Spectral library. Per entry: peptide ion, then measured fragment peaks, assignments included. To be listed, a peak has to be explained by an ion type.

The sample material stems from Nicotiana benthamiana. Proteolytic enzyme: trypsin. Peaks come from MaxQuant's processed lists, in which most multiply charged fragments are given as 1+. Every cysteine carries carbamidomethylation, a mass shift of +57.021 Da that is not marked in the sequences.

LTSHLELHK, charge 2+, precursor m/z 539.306
101.108 76 immonium K
102.055 109 immonium E
110.072 865 immonium H
129.102 713 y1-H2O
130.086 441 y1-NH3
147.113 719 y1
187.144 403 a2
197.103 73 int(SH-CO)
197.128 213 b2-H2O
215.139 199 b2
225.098 296 int(SH)
251.150 164 int(HL)
266.161 188 y2-H2O
284.160 87 b3-H2O
284.171 221 y2
326.145 82 int(TSH)
338.182 80 int(SHL)
380.192 115 int(HLE)
397.256 184 y3
411.235 118 a4
439.230 187 b4
467.225 157 int(SHLE)
493.277 182 int(HLEL)
508.288 111 y4-H2O
524.319 75 a5
526.298 196 y4
552.314 155 b5
621.372 119 y5-H2O
639.382 483 y5
681.357 375 b6
758.429 237 y6-H2O
776.441 652 y6
794.440 290 b7
845.462 314 y7-H2O
863.473 999 y7
931.499 186 b8
946.511 208 y8-H2O
964.520 587 y8
1077.604 784 precursor
Estimated confidence: 0.99